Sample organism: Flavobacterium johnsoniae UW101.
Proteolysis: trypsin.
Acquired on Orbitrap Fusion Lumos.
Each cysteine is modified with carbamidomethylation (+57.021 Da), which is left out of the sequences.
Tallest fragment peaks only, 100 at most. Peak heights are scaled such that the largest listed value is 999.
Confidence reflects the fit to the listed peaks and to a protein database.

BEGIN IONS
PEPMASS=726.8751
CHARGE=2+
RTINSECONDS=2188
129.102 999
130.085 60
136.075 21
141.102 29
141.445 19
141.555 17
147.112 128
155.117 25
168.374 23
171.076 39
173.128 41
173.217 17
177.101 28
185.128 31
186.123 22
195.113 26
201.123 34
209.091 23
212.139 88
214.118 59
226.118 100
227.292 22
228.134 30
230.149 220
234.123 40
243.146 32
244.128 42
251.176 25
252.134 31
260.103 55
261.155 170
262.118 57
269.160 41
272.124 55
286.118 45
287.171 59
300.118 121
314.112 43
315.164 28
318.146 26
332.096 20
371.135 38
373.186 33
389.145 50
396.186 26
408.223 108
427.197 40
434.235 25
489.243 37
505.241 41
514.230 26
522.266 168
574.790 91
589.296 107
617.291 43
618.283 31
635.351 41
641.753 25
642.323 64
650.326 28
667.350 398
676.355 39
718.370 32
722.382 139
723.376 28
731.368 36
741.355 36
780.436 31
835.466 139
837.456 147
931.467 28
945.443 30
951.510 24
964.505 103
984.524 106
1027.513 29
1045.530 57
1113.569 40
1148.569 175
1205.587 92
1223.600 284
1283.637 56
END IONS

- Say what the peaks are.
  - 147.112: y1
- 261.155: y2
- 408.223: y3
- 522.266: y4
- 635.351: y5
- 722.382: y6
- 835.466: y7
- 964.505: y8
- 1223.600: y10
- 676.355: y11^2
- 230.149: b2
- 287.171: b3
- 489.243: b4
- 618.283: b5
- 731.368: b6
- 1045.530: b9
- 129.102: y1-H2O
- 130.085: y1-NH3
- 243.146: y2-H2O
- 244.128: y2-NH3
- 505.241: y4-NH3
- 1148.569: y9-H2O
- 574.790: y9-H2O^2
- 1205.587: y10-H2O
- 667.350: y11-H2O^2
- 212.139: b2-H2O
- 269.160: b3-H2O
- 1027.513: b9-H2O
- 173.128: internal-LS-CO
- 186.123: internal-KG
- 201.123: internal-LS
- 228.134: internal-LN
- 234.123: internal-NF-CO
- 260.103: internal-GW(ox)
- 262.118: internal-NF
- 315.164: internal-SLN
- 371.135: internal-GW(ox)E-H2O
- 389.145: internal-GW(ox)E

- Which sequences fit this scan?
  TKGW(ox)ELSLNFNK - fairly high, 90%

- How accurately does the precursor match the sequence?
  The deviation from the calculated m/z of 726.8777 is -3.6 ppm.

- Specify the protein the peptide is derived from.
  SusC-like TonB-dependent receptor (Fjoh_4814, A5FAF5), residues 790 to 801.